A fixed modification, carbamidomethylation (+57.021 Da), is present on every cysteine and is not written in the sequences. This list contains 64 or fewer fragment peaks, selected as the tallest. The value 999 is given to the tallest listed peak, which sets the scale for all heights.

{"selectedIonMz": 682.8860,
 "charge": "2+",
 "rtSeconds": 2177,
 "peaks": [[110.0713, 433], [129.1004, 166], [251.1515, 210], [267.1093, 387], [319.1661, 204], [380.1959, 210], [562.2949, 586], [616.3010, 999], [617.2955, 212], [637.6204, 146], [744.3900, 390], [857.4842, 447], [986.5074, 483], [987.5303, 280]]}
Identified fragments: imm H = 110.0713; y3+ = 319.1661; y10++ = 562.2949; y6+ = 616.3010; y7+ = 744.3900; y8+ = 857.4842; y9+ = 986.5074
Match: KLHELKPAEGSR, near certain, 99%
Mods: none | Formula: C59H101N19O18 | Calculated mass: 1363.7572 Da | Mass error: +0.2 ppm | From protein: Large ribosomal subunit protein uL15 (rplO, Q04ML7) | Residues: 2-13 | Protein's organism: Streptococcus pneumoniae | Residues whose order the peaks leave open: K1-L2, P7-E9, G10-R12

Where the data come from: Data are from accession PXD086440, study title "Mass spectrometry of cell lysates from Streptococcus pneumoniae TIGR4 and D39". The study covers Streptococcus pneumoniae TIGR4 and Streptococcus pneumoniae D39. Protease used: trypsin. Instrument | Q Exactive HF.